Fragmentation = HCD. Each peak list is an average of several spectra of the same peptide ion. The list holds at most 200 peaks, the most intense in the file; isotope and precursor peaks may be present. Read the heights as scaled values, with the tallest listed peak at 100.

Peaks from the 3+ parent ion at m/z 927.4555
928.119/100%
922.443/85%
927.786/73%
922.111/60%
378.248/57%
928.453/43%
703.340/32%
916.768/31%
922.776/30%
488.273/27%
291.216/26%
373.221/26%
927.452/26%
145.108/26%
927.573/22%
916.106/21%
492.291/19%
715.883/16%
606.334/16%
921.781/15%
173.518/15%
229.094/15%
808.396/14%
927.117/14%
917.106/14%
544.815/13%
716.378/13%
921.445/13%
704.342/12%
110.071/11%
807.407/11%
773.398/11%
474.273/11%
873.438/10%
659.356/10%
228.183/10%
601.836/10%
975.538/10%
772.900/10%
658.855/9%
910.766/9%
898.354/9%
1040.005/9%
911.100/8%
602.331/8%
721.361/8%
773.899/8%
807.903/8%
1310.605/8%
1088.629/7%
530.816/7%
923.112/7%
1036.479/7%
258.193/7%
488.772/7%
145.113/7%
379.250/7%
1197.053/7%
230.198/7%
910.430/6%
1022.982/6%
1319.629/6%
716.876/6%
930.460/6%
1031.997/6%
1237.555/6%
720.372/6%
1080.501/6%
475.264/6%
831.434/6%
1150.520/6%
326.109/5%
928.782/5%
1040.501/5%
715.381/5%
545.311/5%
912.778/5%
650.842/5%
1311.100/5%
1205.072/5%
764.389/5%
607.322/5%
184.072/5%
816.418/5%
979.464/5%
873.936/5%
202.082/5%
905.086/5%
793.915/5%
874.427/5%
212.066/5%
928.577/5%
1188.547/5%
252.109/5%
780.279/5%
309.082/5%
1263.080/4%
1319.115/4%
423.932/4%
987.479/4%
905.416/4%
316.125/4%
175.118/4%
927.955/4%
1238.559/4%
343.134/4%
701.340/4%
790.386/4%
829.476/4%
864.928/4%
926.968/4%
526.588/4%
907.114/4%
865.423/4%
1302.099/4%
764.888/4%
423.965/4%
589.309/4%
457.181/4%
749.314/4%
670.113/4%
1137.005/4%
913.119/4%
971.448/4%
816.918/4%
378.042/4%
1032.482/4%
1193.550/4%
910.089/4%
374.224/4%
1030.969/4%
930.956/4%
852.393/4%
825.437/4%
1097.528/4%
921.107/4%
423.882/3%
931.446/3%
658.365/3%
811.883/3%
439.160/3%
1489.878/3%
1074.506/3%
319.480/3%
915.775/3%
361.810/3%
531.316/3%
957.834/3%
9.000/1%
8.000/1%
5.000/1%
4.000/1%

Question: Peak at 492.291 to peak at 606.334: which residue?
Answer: The residue mass of asparagine (N) is 114.043, which matches the gap of 114.043.

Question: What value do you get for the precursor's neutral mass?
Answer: The m/z less the proton mass (1.00728), all multiplied by 3, is 2779.345 Da.

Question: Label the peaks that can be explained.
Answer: 291.216 y1 +K(+144.10), 378.248 y2 +S, 492.291 y3 +N, 606.334 y4 +N, 720.372 y5 +N, 807.407 y6 +S, 921.445 y7 +N, 258.193 b1 +(+144.10)-I, 373.221 b2 +D, 474.273 b3 +T, 703.340 b5 +ND, 975.538 b6 +K(+144.10), 488.273 b6(2+), 1088.629 b7 +I, 544.815 b7(2+), 601.836 b8(2+) +N, 658.855 b9(2+) +N, 715.883 b10(2+) +N, 772.900 b11(2+) +N, 816.418 b12(2+) +S, 873.438 b13(2+) +N, 930.460 b14(2+) +N, 987.479 b15(2+) +N, 475.264 y3-17, 589.309 y4-17, 790.386 y6-17, 764.389 b11-17(2+), 864.928 b13-17(2+), 1193.550 b19-17(2+), 230.198 a1, 927.452 precursor(3+), 184.072 internal NS-18, 202.082 internal NS, 229.094 internal NN, 316.125 internal NNS, 343.134 internal NNN, 457.181 internal NNNN, 145.108 tag ion, 374.224 b2 13C, 379.250 y2 13C, 488.772 b6(2+) 13C, 545.311 b7(2+) 13C, 602.331 b8(2+) 13C, 659.356 b9(2+) 13C, 704.342 b5 13C, 716.378 b10(2+) 13C, 716.876 b10(2+) 13C2, 764.888 b11-17(2+) 13C, 773.398 b11(2+) 13C, 773.899 b11(2+) 13C2, 816.918 b12(2+) 13C, 865.423 b13-17(2+) 13C, 873.936 b13(2+) 13C, 874.427 b13(2+) 13C2, 927.786 precursor(3+) 13C, 928.119 precursor(3+) 13C2, 928.453 precursor(3+) 13C3, 930.956 b14(2+) 13C, 931.446 b14(2+) 13C2

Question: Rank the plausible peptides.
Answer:
  (+144.10)-IDTNDK(+144.10)INNNNSNNNSNNNSK(+144.10) 99%

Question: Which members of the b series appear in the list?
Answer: b1, b2, b3, b5, b6, b7, b8, b9, b10, b11, b12, b13, b14 and b15.

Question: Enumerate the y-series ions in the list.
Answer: y1, y2, y3, y4, y5, y6 and y7.

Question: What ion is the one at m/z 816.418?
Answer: It is b12(2+) at m/z 816.418: the first 12 residues (IDTNDKINNNNS), charge 2+.